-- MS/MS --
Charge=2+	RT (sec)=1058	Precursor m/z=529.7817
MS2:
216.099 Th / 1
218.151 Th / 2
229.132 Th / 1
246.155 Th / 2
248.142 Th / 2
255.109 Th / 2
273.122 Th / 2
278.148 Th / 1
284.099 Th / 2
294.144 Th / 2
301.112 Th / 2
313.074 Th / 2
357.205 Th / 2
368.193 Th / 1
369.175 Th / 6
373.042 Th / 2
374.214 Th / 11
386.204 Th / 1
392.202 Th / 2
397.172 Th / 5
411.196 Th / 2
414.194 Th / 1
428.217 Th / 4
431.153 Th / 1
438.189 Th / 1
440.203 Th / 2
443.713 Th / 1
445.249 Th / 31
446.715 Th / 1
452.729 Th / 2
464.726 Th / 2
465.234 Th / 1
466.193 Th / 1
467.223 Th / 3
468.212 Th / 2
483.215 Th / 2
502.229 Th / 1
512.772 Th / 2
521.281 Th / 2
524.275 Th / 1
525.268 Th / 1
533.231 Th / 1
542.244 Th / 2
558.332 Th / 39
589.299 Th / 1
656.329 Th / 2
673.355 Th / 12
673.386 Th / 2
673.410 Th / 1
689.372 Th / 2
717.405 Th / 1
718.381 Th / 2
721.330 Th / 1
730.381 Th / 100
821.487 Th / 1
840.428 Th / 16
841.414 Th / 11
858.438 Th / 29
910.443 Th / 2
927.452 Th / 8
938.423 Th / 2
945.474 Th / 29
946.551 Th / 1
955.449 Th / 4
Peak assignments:
730.381,y7
558.332,y5
445.249,y4
945.474,y9
858.438,y8
840.428,y8-H2O
673.355,y6
374.214,y3
841.414,y8-NH3
927.452,y9-H2O
369.175,b4-NH3
428.217,y4-NH3
301.112,internal QGD
246.155,y2
483.215,b5-H2O
656.329,y6-NH3
464.726,y9-NH3++
414.194,internal QGDI
229.132,y2-NH3
216.099,internal SQ
368.193,b4-H2O
386.204,b4
Putative peptide: LSQGDIAQAR (very strong, 99%)
Modified residues: none
Theoretical neutral mass: 1057.5516 Da
Mass error: -2.6 ppm
Matched intensity: 81%
Bonds covered: 8 of 9
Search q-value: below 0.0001
Protein match: Metalloendopeptidase (TLL2, F1MF35)
Protein positions: 339-348
Protein's organism: Bos taurus
Residues the ladder does not order: A9-R10

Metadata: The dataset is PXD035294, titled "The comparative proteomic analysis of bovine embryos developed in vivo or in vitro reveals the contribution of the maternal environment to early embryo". The specimen is from Bos taurus. Sample conditions: material: pool of 4 embryos; time: 4-6 cell stage. Digestion enzyme: trypsin. The peptides were measured on timsTOF.